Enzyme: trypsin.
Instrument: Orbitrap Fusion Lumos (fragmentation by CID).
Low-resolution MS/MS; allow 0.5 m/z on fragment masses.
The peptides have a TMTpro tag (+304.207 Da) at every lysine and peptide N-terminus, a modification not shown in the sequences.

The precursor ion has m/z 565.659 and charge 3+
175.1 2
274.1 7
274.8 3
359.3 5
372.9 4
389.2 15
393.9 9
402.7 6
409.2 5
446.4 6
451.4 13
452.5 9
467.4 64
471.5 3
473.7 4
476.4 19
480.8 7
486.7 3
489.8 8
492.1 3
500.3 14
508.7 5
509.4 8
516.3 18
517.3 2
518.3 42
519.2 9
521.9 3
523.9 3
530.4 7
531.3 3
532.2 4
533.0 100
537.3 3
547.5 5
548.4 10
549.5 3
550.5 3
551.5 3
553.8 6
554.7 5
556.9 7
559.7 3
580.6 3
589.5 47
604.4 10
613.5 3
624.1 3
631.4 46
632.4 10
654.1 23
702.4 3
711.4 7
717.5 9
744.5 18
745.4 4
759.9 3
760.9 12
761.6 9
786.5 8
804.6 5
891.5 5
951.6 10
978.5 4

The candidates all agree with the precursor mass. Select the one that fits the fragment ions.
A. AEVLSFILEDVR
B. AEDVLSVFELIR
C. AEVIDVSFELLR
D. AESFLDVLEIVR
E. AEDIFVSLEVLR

A fits best. Matching b and y ions: 15 for A, 2 for B, 6 for C, 3 for D and 2 for E.

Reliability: high
Fragment matches: 175.1 y1 | 274.1 y2 | 372.9 y6++ | 389.2 y3 | 446.4 y7++ | 467.4 b6-H2O++ | 476.4 b6++ | 489.8 y8++ | 500.3 y4-H2O | 518.3 y4 | 519.2 y4 isotope | 533.0 b7++ | 589.5 b8++ | 604.4 b3 | 631.4 y5 | 632.4 y5 isotope | 654.1 b9++ | 711.4 b10++ | 717.5 b4 | 744.5 y6 | 745.4 y6 isotope | 760.9 b11++ | 786.5 b5-H2O | 804.6 b5 | 891.5 y7 | 951.6 b6 | 978.5 y8